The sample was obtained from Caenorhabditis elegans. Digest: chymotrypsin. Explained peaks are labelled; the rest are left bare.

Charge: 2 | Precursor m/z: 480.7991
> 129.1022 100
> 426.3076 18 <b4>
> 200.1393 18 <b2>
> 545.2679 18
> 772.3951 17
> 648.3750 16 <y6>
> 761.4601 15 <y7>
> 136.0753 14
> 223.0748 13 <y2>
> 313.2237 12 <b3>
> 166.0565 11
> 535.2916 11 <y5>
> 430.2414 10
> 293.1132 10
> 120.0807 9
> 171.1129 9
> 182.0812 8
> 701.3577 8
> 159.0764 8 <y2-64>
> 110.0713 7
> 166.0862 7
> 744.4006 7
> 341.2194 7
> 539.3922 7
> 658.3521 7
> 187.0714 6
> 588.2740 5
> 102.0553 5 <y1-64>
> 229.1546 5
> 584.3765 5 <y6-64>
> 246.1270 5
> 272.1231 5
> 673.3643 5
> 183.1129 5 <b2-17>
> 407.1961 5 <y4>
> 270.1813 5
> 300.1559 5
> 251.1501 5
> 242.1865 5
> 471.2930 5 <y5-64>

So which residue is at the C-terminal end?
Methionine, written M.

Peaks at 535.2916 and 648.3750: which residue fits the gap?
Spacing 113.0834 -> leucine or isoleucine (L/I), residue mass 113.0841.

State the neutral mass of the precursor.
Take the m/z, subtract 1.00728, multiply what remains by 2, and you get 959.584 Da.

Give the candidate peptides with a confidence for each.
AKIIKAIGM[+15.9949]
Est. probability: 98%

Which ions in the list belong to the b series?
b2, b3 and b4.